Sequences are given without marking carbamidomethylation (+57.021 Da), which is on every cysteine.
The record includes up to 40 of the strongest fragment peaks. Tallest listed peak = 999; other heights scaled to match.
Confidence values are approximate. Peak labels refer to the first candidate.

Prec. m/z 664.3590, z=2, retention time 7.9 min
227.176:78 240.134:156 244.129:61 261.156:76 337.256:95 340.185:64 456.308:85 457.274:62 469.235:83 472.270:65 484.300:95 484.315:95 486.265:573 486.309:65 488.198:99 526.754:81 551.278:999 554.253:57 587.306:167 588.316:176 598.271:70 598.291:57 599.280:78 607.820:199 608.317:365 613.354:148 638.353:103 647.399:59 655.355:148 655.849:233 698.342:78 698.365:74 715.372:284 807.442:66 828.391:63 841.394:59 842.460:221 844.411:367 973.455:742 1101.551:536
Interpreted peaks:
y2+ +NK: 261.156
y4+ +PQ: 486.265
y6+ +QT: 715.372
y7+ +E: 844.411
y8+ +E: 973.455
y9+ +K: 1101.551
y9++: 551.278
y10++ +L: 607.820
b2+ +LL: 227.176
b4+ +KE: 484.315
b5+ +E: 613.354
b7+ +QT: 842.460
y2-NH3+: 244.129
y4-NH3+: 469.235
y6-NH3+: 698.342
b3-H2O+: 337.256
precursor-H2O++: 655.355
precursor-NH3++: 655.849
EEQT internal: 488.198
Likeliest peptide: LLKEEQTPQNK, probability 0.99
Modified residues: none
Monoisotopic mass: 1326.7143 Da
Precursor error: -8.2 ppm
Bonds covered: 7 of 10
Protein's organism: Homo sapiens
Cleavage: one end was not made by the enzyme

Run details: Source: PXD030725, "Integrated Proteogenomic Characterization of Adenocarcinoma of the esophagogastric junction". The sample analysed here came from Homo sapiens. Proteomic and phosphoproteomic profiling of esophagogastric junction adenocarcinoma tumors and paired normal adjacent tissues from patients. The design supports tumor versus normal adjacent tissue comparisons and comparison of proteomic subtypes among tumors. Recorded for this sample: material: esophagogastric junction tissue. The digestion used trypsin. Acquisition was done on autoflex.